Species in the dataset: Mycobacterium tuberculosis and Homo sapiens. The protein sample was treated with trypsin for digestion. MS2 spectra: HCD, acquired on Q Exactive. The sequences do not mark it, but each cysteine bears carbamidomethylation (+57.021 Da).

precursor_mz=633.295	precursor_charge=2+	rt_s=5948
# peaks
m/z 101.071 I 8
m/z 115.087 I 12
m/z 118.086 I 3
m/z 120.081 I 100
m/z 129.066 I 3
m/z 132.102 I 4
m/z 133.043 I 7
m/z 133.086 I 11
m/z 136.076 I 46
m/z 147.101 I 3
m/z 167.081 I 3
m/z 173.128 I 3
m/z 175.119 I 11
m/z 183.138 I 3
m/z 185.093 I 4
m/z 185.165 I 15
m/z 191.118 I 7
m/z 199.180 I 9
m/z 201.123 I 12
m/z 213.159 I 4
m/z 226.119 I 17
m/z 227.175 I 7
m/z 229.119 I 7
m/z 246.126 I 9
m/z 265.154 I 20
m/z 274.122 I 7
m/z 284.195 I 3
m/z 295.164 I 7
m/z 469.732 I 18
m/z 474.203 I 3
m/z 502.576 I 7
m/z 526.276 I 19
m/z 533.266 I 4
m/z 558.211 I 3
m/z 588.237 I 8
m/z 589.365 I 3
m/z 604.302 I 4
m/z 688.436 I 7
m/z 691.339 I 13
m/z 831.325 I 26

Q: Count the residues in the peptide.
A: A total of 12 residues.

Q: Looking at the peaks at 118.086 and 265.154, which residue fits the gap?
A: Observed difference: 147.068. Matching residue: phenylalanine (F). Residue mass: 147.068.

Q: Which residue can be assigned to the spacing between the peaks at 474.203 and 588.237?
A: The difference is 114.034, which corresponds to asparagine (N), residue mass 114.043.

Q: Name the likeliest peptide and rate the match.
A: {"CLAENAGDVAFV": "confident"}

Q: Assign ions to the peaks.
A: y1 = 118.09; y2 = 265.15; b2 = 274.12; b4 = 474.20; b5 = 588.24; b8 = 831.33; a1 = 133.04; a2 = 246.13; imm(F) = 120.08

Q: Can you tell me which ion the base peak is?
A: The ion imm(F) gives the peak at m/z 120.081; it corresponds to the immonium ion of phenylalanine.